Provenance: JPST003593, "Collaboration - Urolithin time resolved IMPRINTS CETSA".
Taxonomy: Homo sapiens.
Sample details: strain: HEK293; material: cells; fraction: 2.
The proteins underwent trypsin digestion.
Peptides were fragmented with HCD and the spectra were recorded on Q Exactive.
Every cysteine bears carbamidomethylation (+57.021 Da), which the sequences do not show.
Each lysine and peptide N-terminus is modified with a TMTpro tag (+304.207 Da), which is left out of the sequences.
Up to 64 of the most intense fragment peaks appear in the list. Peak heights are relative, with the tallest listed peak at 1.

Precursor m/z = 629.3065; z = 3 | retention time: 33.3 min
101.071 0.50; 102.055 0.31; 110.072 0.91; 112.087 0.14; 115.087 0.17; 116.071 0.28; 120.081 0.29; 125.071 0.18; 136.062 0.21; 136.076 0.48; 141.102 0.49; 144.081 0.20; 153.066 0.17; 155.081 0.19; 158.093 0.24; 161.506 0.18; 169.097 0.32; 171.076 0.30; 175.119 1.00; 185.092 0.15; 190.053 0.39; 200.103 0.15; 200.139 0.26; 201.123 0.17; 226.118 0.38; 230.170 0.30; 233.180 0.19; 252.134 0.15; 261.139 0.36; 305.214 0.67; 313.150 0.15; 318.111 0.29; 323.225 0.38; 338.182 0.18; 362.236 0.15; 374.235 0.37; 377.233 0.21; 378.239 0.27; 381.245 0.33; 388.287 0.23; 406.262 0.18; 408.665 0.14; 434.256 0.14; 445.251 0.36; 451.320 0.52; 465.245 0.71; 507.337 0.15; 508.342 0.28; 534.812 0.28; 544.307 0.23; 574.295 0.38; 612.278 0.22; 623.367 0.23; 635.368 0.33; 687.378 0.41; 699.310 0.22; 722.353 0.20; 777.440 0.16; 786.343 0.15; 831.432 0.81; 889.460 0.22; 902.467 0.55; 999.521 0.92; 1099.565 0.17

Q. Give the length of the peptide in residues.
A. 15 residues in total.

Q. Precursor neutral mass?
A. Mass (neutral) 1884.898 Da, computed as (m/z − 1.00728) × 3.

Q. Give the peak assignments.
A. y1 +R at 175.12; y4 +AQA at 445.25; y5 +E at 574.30; y6 +I at 687.38; y8 +GS at 831.43; y9 +A at 902.47; y10 +P at 999.52; b1 +C at 465.25; b2 +M(ox) at 612.28; b3 +S at 699.31; b4 +S at 786.34; y1-NH3 at 158.09; int(PAG) at 226.12; int(PAGS) at 313.15; Q immonium at 101.07; E immonium at 102.06; R-NH3 immonium at 112.09; intact tag at 305.21

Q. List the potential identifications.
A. CM(ox)SSTPAGSIEAQAR (confident)